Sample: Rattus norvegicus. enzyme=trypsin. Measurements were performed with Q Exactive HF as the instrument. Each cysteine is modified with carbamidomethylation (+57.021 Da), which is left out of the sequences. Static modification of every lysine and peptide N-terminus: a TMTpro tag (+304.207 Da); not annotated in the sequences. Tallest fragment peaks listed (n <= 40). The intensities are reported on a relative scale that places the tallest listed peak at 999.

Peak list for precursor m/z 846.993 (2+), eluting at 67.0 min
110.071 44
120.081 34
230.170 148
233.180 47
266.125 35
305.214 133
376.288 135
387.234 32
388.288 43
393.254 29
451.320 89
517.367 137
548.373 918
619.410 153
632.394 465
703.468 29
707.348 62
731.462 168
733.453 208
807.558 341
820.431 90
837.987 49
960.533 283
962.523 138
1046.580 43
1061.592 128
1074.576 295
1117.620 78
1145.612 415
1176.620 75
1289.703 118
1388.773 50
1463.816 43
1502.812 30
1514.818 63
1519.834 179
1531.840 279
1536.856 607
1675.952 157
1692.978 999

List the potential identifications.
{"VLDVNDNAPK": "99%"}

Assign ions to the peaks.
305.214 intact tag, 376.288 a1, 451.320 y1, 517.367 b2, 548.373 y2, 619.410 y3, 632.394 b3, 703.468 a4, 731.462 b4, 733.453 y4, 837.987 precursor-H2O++, 960.533 b6, 962.523 y6, 1046.580 a7, 1061.592 y7, 1074.576 b7, 1117.620 a8, 1145.612 b8, 1176.620 y8, 1289.703 y9, 1692.978 precursor

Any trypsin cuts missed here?
It has none.

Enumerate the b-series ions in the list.
b2, b3, b4, b6, b7 and b8.